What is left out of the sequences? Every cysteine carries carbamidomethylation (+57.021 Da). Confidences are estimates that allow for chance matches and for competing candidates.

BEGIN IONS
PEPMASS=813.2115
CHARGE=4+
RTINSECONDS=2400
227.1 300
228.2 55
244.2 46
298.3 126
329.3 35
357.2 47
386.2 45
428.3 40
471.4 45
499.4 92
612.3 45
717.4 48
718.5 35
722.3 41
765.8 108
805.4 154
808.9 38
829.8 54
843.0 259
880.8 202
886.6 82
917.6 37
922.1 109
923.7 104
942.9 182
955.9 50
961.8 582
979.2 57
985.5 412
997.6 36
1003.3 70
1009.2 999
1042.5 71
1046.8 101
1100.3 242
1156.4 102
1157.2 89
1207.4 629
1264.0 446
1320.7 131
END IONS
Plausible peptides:
  ILAAGGEIITLDQLALKSPKGENTVFLQGPR (90%)
Modified residues: none
Calculated monoisotopic mass: 3248.8133 Da
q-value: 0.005
From protein: Large ribosomal subunit protein eL18 (rpl-18, O45946)
Position in protein: 113-143
Taxon: Caenorhabditis elegans
Measured neutral mass: 3248.817 Da
Residues whose order the peaks leave open: A4-E7, I8-T10, L11-D12, Q13-L16, K17-N23, T24-V25, F26-Q28, G29-R31
Interpreted peaks:
329.3,y3
717.4,y6
917.6,y8
829.8,y15^2
1042.5,y19^2
1156.4,y21^2
227.1,b2
298.3,b3
612.3,b7
808.9,precursor-H2O^4

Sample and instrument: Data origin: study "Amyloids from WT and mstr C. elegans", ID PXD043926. Organism(s): Caenorhabditis elegans. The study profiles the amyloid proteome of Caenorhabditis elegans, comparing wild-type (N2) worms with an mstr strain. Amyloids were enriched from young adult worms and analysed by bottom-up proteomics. The sample: strain: N2; genotype: wild type; material: whole worms; time: young adult; extract: amyloid enrichment (water-recovered, NaCl-precipitated insoluble fraction). The sample was digested using trypsin. Mass spectrometer Orbitrap Fusion Lumos, fragmentation HCD. Fragments were measured at unit resolution, so match them within 0.5 m/z.